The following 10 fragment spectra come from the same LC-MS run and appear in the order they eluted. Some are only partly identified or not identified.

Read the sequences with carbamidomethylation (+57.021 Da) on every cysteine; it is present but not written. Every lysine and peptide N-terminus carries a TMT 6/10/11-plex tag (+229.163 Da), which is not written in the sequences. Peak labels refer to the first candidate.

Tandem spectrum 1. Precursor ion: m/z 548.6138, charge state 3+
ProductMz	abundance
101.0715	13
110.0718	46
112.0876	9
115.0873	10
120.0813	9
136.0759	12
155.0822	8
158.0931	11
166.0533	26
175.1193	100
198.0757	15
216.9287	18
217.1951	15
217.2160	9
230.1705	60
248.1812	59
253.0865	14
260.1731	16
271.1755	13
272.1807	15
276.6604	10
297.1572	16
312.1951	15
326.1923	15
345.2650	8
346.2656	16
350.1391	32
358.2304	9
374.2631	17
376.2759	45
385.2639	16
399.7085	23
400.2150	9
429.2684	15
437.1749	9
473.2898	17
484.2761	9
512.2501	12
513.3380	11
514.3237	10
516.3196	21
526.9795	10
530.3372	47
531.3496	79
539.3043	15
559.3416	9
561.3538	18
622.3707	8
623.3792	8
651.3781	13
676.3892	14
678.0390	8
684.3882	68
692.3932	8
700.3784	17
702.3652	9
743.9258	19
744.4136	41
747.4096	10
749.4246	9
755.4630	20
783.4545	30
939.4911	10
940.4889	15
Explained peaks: y(1) (166.0533) | y(2) (253.0865) | y(3) (350.1391) | y(4) (437.1749) | b(1) (358.2304) | b(2) (429.2684) | b(5) (684.3882) | b(6) (783.4545) | a(6) (755.4630) | imm(Q) (101.0715) | whole tag (230.1705)
Sequence: QATPGVPAQQSPSM(ox), confident

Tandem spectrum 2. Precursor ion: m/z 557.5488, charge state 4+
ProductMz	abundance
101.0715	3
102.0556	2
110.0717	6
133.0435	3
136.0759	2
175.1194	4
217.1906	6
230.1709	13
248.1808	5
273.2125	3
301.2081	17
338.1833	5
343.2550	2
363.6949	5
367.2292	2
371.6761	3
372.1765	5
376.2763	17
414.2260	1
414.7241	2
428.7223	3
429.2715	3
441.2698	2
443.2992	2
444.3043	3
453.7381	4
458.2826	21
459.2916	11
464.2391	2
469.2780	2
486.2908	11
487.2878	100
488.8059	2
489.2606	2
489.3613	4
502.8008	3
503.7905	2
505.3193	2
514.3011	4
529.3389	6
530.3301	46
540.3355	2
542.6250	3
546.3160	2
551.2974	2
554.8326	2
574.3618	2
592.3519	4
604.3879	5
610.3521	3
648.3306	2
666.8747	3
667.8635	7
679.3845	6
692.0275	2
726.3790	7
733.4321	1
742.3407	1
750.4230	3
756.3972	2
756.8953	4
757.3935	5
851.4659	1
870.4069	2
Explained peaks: y(1) (376.2763) | y(2) (489.3613) | y(3) (604.3879) | y(4) (733.4321) | b(5)++ (502.8008) | b(6)++ (546.3160) | b(7)++ (610.3521) | b(8)++ (667.8635) | imm(Q) (101.0715) | imm(E) (102.0556) | imm(C(cam)) (133.0435) | whole tag (230.1709)
Sequence: KLSGCSQDCEDLK, probable

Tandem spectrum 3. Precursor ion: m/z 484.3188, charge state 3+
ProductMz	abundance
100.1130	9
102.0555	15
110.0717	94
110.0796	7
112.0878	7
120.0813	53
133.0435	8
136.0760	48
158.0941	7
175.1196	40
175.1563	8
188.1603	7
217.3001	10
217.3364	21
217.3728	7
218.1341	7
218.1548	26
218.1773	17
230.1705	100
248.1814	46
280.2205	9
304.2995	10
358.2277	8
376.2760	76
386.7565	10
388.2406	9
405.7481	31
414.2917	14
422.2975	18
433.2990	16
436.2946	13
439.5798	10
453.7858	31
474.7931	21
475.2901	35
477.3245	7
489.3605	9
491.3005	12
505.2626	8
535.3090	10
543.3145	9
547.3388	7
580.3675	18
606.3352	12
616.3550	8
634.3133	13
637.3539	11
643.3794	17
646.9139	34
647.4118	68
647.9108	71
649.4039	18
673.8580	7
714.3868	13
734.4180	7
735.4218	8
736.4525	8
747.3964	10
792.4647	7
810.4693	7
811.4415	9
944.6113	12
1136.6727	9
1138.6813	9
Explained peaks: y(1) (376.2760) | y(2) (433.2990) | y(3) (580.3675) | y(5) (736.4525) | b(3)++ (386.7565) | b(4)++ (436.2946) | imm(F) (120.0813) | whole tag (230.1705)
Sequence: KQGVFGK, confident

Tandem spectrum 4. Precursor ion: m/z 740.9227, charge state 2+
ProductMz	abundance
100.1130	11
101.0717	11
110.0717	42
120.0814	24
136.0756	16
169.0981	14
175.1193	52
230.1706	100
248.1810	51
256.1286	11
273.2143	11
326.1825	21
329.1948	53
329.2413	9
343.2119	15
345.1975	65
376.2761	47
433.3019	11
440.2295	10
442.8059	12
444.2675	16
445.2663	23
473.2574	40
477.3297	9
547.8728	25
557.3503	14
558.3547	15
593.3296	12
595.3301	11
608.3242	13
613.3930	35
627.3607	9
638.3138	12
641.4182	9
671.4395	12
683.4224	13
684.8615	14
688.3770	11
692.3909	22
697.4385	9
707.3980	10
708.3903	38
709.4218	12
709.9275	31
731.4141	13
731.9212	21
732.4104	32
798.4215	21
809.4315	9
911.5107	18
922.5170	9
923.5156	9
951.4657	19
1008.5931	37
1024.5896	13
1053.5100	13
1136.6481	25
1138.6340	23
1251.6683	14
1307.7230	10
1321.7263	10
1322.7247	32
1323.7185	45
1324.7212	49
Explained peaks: y(1) (175.1193) | y(3) (343.2119) | y(6) (683.4224) | y(9) (1008.5931) | y(10) (1136.6481) | b(1) (345.1975) | b(2) (473.2574) | b(5) (798.4215) | b(6) (911.5107) | b(7) (1024.5896) | b(8) (1138.6340) | y(3)-NH3 (326.1825) | y(4)-NH3 (440.2295) | a(2) (445.2663) | precursor-H2O++ (731.9212) | precursor-NH3++ (732.4104) | imm(Q) (101.0717) | whole tag (230.1706)
Sequence: DQPVELLNPAR, confident

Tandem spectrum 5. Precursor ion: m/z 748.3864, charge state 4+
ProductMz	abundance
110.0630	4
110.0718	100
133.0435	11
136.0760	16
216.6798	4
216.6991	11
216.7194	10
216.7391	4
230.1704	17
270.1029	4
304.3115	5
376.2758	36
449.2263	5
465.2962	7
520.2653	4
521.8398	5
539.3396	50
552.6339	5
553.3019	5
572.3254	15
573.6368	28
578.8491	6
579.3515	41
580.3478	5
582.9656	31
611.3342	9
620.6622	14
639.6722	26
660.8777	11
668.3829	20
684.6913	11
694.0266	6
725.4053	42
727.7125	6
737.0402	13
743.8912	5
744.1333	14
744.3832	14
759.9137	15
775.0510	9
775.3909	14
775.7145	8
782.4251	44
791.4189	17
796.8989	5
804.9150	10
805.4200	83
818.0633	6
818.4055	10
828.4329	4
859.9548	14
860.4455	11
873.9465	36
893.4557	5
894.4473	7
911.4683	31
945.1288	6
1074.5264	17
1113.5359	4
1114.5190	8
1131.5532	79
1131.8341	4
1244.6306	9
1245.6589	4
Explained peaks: y(1) (376.2758) | y(2) (539.3396) | y(3) (668.3829) | y(4) (782.4251) | y(5) (911.4683) | y(6) (1074.5264) | y(7) (1131.5532) | y(8) (1244.6306) | b(3) (572.3254) | b(4)++ (465.2962) | b(5)++ (521.8398) | b(6)++ (579.3515) | b(7)++ (660.8777) | b(8)++ (725.4053) | b(9)++ (805.4200) | b(10)++ (873.9465) | b(10)+++ (582.9656) | b(11)+++ (620.6622) | b(12)+++ (639.6722) | b(13)+++ (694.0266) | b(14)+++ (737.0402) | b(15)+++ (775.0510) | b(16)+++ (818.0633) | y(5)-H2O (893.4557) | y(5)-NH3 (894.4473) | y(7)-H2O (1113.5359) | y(7)-NH3 (1114.5190) | b(9)-NH3++ (796.8989) | precursor-H2O++++ (743.8912) | precursor-NH3++++ (744.1333) | imm(H) (110.0718) | imm(C(cam)) (133.0435) | imm(Y) (136.0760) | whole tag (230.1704) | precursor-NH3++++ M+1 (744.3832) | b(15)+++ M+1 (775.3909)
Sequence: LNDKLDYECHIGYENEYK, confident

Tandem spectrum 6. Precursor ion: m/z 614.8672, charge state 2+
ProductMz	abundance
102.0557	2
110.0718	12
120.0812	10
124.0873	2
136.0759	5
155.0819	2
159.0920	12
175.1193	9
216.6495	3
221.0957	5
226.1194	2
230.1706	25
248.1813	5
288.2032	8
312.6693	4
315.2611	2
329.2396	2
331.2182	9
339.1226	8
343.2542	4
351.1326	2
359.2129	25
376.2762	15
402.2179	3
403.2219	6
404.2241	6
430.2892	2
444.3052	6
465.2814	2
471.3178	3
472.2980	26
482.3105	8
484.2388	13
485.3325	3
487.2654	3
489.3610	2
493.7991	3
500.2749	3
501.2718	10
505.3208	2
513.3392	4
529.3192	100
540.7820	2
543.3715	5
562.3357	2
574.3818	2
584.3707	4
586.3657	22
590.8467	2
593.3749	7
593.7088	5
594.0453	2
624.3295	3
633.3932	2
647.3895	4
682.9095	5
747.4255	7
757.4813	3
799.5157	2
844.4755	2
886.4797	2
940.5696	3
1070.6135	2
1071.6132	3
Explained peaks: y(1) (175.1193) | y(2) (288.2032) | y(4) (482.3105) | y(7) (886.4797) | b(1) (343.2542) | b(2) (471.3178) | b(4) (747.4255) | b(5) (844.4755) | y(4)-NH3 (465.2814) | a(1) (315.2611) | imm(E) (102.0557) | imm(F) (120.0812) | whole tag (230.1706)
Sequence: LQFEPPLR, probable

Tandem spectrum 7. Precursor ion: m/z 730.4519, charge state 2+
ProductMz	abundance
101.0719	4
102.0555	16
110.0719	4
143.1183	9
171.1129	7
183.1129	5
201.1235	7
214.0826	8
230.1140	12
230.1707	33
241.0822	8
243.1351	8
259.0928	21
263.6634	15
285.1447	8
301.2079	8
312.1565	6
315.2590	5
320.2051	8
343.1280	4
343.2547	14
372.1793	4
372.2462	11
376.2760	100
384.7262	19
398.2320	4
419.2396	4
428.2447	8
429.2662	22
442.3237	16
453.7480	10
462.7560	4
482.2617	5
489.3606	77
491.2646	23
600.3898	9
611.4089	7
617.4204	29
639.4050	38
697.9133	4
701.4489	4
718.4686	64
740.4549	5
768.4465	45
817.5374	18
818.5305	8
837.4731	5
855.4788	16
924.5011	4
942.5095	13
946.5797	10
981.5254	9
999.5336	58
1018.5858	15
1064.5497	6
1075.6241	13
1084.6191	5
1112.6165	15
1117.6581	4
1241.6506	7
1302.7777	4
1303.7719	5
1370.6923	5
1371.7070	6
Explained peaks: y(1) (376.2760) | y(7) (1018.5858) | y(8) (1117.6581) | b(1) (343.2547) | b(2) (442.3237) | b(8) (1084.6191) | a(1) (315.2590) | imm(E) (102.0555) | whole tag (230.1707)
Sequence: IVPEITAMK, possible

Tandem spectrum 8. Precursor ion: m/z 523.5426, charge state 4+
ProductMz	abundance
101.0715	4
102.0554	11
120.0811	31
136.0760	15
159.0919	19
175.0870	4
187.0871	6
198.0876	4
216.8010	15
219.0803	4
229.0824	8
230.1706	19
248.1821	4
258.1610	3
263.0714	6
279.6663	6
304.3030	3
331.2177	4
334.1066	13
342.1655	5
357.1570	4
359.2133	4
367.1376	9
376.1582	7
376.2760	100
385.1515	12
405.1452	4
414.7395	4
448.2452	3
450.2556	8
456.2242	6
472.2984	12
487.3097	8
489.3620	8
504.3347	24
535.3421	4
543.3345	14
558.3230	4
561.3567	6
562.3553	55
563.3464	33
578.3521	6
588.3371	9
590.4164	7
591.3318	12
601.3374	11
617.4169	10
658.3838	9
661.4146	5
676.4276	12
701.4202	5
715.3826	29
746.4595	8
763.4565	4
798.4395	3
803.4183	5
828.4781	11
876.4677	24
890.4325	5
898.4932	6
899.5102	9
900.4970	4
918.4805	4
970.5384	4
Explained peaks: y(1) (376.2760) | y(2) (504.3347) | y(3) (617.4169) | y(4) (746.4595) | b(1) (359.2133) | b(2) (472.2984) | b(3) (601.3374) | b(4) (715.3826) | b(5) (828.4781) | b(6) (899.5102) | b(7) (970.5384) | y(2)-NH3 (487.3097) | a(1) (331.2177) | internal AM(ox)D (334.1066) | internal AAM(ox)D (405.1452) | imm(Q) (101.0715) | imm(E) (102.0554) | whole tag (230.1706)
Sequence: ELENLAAM(ox)DLELQK, confident

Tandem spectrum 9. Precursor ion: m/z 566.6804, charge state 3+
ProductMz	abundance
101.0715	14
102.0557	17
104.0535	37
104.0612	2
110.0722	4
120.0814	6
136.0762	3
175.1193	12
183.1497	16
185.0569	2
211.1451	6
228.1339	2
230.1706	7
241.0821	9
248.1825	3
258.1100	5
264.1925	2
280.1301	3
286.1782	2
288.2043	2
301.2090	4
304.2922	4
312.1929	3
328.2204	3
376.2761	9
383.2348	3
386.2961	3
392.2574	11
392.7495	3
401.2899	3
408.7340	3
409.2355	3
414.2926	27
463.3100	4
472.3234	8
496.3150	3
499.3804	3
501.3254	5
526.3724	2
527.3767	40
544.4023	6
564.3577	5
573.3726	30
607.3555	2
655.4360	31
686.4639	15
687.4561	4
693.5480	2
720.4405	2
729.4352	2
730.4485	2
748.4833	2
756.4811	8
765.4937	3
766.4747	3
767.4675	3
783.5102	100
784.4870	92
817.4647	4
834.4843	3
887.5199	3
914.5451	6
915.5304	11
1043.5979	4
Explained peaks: y(1) (175.1193) | y(2) (288.2043) | y(3) (401.2899) | y(4) (472.3234) | y(5) (573.3726) | y(6) (686.4639) | y(7) (783.5102) | y(7)++ (392.2574) | y(8) (914.5451) | y(9) (1043.5979) | b(1) (301.2090) | b(2) (414.2926) | b(3) (527.3767) | b(4) (655.4360) | b(5) (784.4870) | b(6) (915.5304) | y(7)-H2O (765.4937) | b(5)-H2O (766.4747) | a(2) (386.2961) | a(3) (499.3804) | a(5) (756.4811) | a(6) (887.5199) | internal PL-CO (183.1497) | internal PL (211.1451) | internal QE (258.1100) | internal LTA (286.1782) | internal PLT (312.1929) | internal PLTAL (496.3150) | imm(Q) (101.0715) | imm(E) (102.0557) | imm(M) (104.0535) | whole tag (230.1706)
Sequence: ALLQEMPLTALLR, confident

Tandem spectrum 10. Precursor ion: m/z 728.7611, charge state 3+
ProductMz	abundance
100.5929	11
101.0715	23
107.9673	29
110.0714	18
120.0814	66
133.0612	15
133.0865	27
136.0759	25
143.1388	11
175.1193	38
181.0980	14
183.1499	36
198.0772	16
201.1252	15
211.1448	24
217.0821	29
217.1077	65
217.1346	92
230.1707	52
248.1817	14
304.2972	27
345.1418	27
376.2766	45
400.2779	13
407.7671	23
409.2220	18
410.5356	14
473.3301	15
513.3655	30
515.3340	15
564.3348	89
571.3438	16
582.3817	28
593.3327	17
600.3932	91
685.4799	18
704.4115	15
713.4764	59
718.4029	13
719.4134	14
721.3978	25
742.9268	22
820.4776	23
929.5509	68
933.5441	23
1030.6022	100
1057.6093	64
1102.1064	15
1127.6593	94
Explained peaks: y(1) (175.1193) | y(3) (409.2220) | y(5) (593.3327) | y(6) (721.3978) | y(7) (820.4776) | y(8) (933.5441) | y(9) (1030.6022) | y(10) (1127.6593) | y(10)++ (564.3348) | b(2) (400.2779) | b(3) (513.3655) | b(4) (600.3932) | b(5) (713.4764) | b(7) (929.5509) | b(8) (1057.6093) | b(4)-H2O (582.3817) | a(5) (685.4799) | internal PL-CO (183.1499) | internal LS (201.1252) | internal PL (211.1448) | internal TD (217.0821) | internal TDQ (345.1418) | imm(Q) (101.0715) | imm(F) (120.0814) | whole tag (230.1707)
Sequence: GILSITDQPPLVQAIFSR, confident

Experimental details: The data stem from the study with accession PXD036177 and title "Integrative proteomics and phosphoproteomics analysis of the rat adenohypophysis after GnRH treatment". Material from Rattus norvegicus was analysed. The sample: material: adenohypophysis; multiplexed conditions: negative control and GnRH (gonadorelin) treated. Proteolytic enzyme: trypsin. Spectra were recorded on Q Exactive HF using HCD fragmentation.